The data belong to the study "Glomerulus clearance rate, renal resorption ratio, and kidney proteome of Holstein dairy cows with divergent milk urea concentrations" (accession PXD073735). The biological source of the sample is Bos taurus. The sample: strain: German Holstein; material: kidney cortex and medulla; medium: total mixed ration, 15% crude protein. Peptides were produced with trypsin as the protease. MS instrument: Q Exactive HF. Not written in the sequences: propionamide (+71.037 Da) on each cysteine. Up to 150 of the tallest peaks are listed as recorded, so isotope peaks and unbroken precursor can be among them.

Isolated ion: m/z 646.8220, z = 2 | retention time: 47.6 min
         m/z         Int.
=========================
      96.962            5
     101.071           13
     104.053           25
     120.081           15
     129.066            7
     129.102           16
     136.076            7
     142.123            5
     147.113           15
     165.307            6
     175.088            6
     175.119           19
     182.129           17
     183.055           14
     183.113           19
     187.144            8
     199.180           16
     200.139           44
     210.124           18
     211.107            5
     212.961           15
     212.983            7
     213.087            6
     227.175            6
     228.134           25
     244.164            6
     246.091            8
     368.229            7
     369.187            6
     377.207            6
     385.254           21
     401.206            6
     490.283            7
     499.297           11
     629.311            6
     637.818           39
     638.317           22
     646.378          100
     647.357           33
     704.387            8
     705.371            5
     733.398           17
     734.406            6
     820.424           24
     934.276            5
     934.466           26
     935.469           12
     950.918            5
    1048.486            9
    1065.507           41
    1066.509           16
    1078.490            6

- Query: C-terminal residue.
  It is arginine (R).

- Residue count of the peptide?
  The peptide has 11 residues.

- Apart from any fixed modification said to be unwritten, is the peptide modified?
  No, none.

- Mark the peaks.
  175.119 [y1 +R], 385.254 [y3 +PL], 499.297 [y4 +N], 733.398 [y6 +SF], 820.424 [y7 +S], 934.466 [y8 +N], 1065.507 [y9 +M], 228.134 [b2 +QV], 368.229 [y3-NH3], 1048.486 [y9-NH3], 210.124 [b2-H2O], 211.107 [b2-NH3], 101.071 [a1], 200.139 [a2], 637.818 [precursor-H2O^2], 246.091 [int(MN)], 104.053 [Imm-M], 120.081 [Imm-F], 638.317 [precursor-H2O^2 M+1], 734.406 [y6 M+1], 935.469 [y8 M+1], 1066.509 [y9 M+1]

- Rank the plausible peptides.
  QVMNSSFNPLR
Estimated probability: 0.99